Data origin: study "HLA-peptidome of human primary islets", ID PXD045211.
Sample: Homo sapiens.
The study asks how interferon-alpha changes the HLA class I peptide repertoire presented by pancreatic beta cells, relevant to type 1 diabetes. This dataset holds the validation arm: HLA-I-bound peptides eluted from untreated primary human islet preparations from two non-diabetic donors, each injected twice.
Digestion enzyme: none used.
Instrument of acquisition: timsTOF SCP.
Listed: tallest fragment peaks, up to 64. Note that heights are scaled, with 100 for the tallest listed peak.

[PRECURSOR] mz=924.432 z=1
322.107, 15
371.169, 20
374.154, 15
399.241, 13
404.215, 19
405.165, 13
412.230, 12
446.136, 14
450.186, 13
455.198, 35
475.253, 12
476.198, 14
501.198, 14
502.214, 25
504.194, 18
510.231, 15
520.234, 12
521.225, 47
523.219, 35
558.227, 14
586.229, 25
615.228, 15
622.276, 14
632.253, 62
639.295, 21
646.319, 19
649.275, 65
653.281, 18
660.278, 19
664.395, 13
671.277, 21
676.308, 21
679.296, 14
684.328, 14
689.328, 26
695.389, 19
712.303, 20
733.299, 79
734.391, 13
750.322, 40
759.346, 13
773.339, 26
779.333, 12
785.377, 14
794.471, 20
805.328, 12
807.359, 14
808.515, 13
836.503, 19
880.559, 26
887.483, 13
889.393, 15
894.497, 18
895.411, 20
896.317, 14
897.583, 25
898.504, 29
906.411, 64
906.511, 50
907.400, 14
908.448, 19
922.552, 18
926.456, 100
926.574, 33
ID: FMGNAQTGV
Reliability: 99%
PTMs: none; Elemental formula: C39H61N11O13S; Theoretical neutral mass: 923.4171 Da; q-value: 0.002; Species: Homo sapiens; Measured neutral mass: 923.425 Da
Fragment matches:
322.107, 15 = n/a
371.169, 20 = GNAQ internal
374.154, 15 = MGNA internal
399.241, 13 = n/a
404.215, 19 = y4
405.165, 13 = n/a
412.230, 12 = n/a
446.136, 14 = n/a
450.186, 13 = b4
455.198, 35 = n/a
475.253, 12 = y5
476.198, 14 = n/a
501.198, 14 = n/a
502.214, 25 = n/a
504.194, 18 = b5-17
510.231, 15 = n/a
520.234, 12 = n/a
521.225, 47 = b5
523.219, 35 = n/a
558.227, 14 = n/a
586.229, 25 = n/a
615.228, 15 = n/a
622.276, 14 = n/a
632.253, 62 = b6-17
639.295, 21 = n/a
646.319, 19 = y7
649.275, 65 = b6
653.281, 18 = n/a
660.278, 19 = n/a
664.395, 13 = n/a
671.277, 21 = n/a
676.308, 21 = n/a
679.296, 14 = n/a
684.328, 14 = n/a
689.328, 26 = n/a
695.389, 19 = n/a
712.303, 20 = n/a
733.299, 79 = b7-17
734.391, 13 = n/a
750.322, 40 = b7
759.346, 13 = y8-18
773.339, 26 = n/a
779.333, 12 = n/a
785.377, 14 = n/a
794.471, 20 = n/a
805.328, 12 = n/a
807.359, 14 = b8
808.515, 13 = n/a
836.503, 19 = n/a
880.559, 26 = n/a
887.483, 13 = n/a
889.393, 15 = n/a
894.497, 18 = n/a
895.411, 20 = n/a
896.317, 14 = n/a
897.583, 25 = n/a
898.504, 29 = n/a
906.411, 64 = precursor-18
906.511, 50 = n/a
907.400, 14 = precursor-17
908.448, 19 = n/a
922.552, 18 = n/a
926.456, 100 = n/a
926.574, 33 = n/a